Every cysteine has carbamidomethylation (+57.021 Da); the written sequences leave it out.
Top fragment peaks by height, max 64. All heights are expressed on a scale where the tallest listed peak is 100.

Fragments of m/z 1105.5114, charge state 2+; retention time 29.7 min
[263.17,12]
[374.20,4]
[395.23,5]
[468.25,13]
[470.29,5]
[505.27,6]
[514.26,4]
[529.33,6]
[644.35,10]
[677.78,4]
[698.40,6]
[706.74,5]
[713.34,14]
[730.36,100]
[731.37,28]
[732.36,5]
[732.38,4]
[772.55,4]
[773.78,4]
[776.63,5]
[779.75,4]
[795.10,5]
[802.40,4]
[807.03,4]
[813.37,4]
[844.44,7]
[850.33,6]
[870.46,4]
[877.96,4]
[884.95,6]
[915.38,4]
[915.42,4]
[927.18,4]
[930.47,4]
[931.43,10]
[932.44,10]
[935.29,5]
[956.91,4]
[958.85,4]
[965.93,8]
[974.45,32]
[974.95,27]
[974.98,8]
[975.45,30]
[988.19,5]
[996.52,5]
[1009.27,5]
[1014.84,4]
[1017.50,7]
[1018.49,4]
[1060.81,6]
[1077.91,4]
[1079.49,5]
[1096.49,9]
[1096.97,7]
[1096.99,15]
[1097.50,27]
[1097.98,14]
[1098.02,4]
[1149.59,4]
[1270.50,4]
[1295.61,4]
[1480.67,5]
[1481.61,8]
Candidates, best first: {"TGKLEDGTEFDSSLPQNQPF": "high"}
PTMs: none
Taxon: Homo sapiens
Neutral mass: 2209.008 Da
Stretches of unproven order: T1-E5, G7-T8, F10-D11, S13-L14, P15-Q16, N17-Q18, P19-F20
Fragment annotation: 263.17 y2; 505.27 y4; 730.36 y6; 930.47 y8; 1017.50 y9; 529.33 b5; 644.35 b6; 802.40 b8; 931.43 b9; 1480.67 b14; 974.45 b18 2+; 374.20 y3-NH3; 713.34 y6-NH3; 965.93 b18-NH3 2+ or b18-H2O 2+; 1096.49 precursor-H2O 2+; 1097.50 precursor-NH3 2+; 731.37 y6 isotope; 1018.49 y9 isotope

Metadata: Species: Homo sapiens. Experimental condition: material: neural retina; clinical group: healthy (no visual impairment). Proteins were subjected to digestion with chymotrypsin. The data come from timsTOF Pro 2. MS2 resolution: low (0.5 m/z tolerance).